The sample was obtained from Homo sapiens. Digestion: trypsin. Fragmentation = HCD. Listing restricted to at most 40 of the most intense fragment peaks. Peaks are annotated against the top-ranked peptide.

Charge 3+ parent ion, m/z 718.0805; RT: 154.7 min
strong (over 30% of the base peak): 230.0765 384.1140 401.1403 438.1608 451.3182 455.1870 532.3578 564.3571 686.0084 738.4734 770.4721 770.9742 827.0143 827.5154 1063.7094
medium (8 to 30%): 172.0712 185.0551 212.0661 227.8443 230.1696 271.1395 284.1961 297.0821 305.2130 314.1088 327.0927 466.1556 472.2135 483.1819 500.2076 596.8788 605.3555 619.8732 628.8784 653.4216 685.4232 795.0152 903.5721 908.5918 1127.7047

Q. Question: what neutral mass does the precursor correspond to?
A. It comes to 2151.220 Da, via (m/z − 1.00728) × 3.

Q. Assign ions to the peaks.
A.
* 172.07 = int. NG
* 212.07 = b2-H2O
* 230.08 = b2
* 271.14 = int. NGV
* 284.20 = int. IGL
* 305.21 = tag ion
* 327.09 = b3-NH3
* 384.11 = b4-NH3
* 401.14 = b4
* 451.32 = y1
* 472.21 = a5
* 483.18 = b5-NH3
* 500.21 = b5
* 532.36 = y4-CH4SO(2+)
* 564.36 = y4(2+)
* 596.88 = y5-CH4SO(2+)
* 619.87 = y5-H2O(2+)
* 628.88 = y5(2+)
* 653.42 = y6-CH4SO(2+)
* 685.42 = y6(2+)
* 738.47 = y8-CH4SO(2+)
* 770.47 = y8(2+)
* 770.97 = y8(2+)+i
* 795.02 = y9-CH4SO(2+)
* 827.01 = y9(2+)
* 827.52 = y9(2+)+i
* 1063.71 = y4-CH4SO
* 1127.70 = y4

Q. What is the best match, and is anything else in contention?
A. DNNGVIGLLEPM(ox)K(tmtpro)K(tmtpro), probability 98%

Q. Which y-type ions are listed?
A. y1, y4, y5, y6, y8 and y9.

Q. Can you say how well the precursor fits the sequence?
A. The error is -1.0 ppm relative to the theoretical m/z of 718.0812.

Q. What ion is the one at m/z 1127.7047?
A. Ion: y4. m/z: 1127.7047. Corresponds to the last 4 residues (PMKK), charge 1+.

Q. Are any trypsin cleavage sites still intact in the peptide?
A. Missed sites: 1, after K13.